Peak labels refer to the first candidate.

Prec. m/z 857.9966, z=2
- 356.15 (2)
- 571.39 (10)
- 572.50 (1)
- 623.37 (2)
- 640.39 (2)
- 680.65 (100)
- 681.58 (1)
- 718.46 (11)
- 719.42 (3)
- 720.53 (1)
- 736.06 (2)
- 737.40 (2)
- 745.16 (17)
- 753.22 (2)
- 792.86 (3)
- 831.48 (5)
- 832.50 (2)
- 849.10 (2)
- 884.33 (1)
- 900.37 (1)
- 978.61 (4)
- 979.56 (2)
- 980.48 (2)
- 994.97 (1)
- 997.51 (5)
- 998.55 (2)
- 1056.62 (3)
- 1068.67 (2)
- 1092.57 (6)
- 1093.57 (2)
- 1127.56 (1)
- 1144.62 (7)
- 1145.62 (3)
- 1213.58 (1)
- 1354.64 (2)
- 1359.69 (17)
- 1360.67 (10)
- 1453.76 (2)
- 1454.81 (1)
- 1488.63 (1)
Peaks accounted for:
571.39	y5
718.46	y6 +F
831.48	y7 +I
978.61	y8 +F
1092.57	y9 +N
1359.69	y12 +PGL
680.65	y12²⁺
745.16	y13²⁺ +E
356.15	b3 +ILE
623.37	b6 +PGL
737.40	b7 +N
997.51	b9 +FI
1144.62	b10 +F
1453.76	b13 +PIV
1127.56	b10-NH3
572.50	y5+i
832.50	y7+i
998.55	b9+i
1093.57	y9+i
1145.62	b10+i
1360.67	y12+i
1454.81	b13+i
First choice: ILEPGLNFIFPIVDK
Estimated confidence: high
Elemental formula: C84H131N17O21 | Precursor error: +4.7 ppm | Backbone bonds with an ion: 8 of 14 | Neutral mass: 1713.979 Da | Residues whose order the peaks leave open: P4-L6, P11-V13, D14-K15

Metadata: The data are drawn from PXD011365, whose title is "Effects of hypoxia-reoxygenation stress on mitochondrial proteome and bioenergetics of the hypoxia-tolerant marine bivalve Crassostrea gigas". Organism of origin: Magallana gigas. Recorded for this sample: material: gill mitochondria. Proteolysis was carried out with trypsin. MS/MS fragmentation: CID. Expect fragment mass errors of up to 0.5 m/z.